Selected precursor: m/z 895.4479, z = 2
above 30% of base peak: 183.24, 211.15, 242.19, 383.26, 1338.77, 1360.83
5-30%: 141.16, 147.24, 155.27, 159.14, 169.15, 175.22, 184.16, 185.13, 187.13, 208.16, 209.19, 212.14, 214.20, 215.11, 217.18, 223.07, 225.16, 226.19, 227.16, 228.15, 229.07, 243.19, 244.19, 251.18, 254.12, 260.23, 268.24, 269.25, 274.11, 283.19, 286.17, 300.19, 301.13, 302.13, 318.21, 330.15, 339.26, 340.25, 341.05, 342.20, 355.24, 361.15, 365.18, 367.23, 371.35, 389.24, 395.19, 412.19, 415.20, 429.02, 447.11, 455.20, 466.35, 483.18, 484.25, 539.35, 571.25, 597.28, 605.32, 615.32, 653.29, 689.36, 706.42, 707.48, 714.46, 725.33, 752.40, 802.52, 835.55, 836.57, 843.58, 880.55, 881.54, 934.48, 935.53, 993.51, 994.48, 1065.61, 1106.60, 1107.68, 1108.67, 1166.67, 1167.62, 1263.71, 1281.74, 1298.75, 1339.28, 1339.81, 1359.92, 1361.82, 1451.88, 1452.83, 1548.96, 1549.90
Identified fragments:
147.24: y1 +K
260.23: y2 +L
389.24: y3 +E
605.32: y5 +SE
706.42: y6 +T
835.55: y7 +E
934.48: y8 +V
1065.61: y9 +M
1166.67: y10 +T
1281.74: y11 +D
1338.77: y12 +G
1451.88: y13 +I
1548.96: y14 +P
242.19: b2 +LQ
339.26: b3 +P
725.33: b7
371.35: y3-H2O
689.36: y6-NH3
1263.71: y11-H2O
225.16: b2-NH3
214.20: a2
836.57: y7 M+1
935.53: y8 M+1
1452.83: y13 M+1
1549.90: y14 M+1
Peptide call: LQPIGDTMVETSEELK
Posterior probability: 99%
Modifications: none | Chemical formula: C76H128N18O29S | Share of listed intensity explained: 33% | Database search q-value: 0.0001 | Protein: Zinc finger protein 543 isoform X1 (725515, A0A7M7GRT4) | Location: 248-263 | Taxon: Apis mellifera | Measured neutral mass: 1788.881 Da

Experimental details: Origin (species): Apis mellifera. Conditions of this sample: material: hemocytes; extract: cell-surface tryptic shaving peptides. enzyme=trypsin. Instrument: Orbitrap Exploris 240; fragmentation: HCD. Low-resolution MS/MS; allow 0.5 m/z on fragment masses.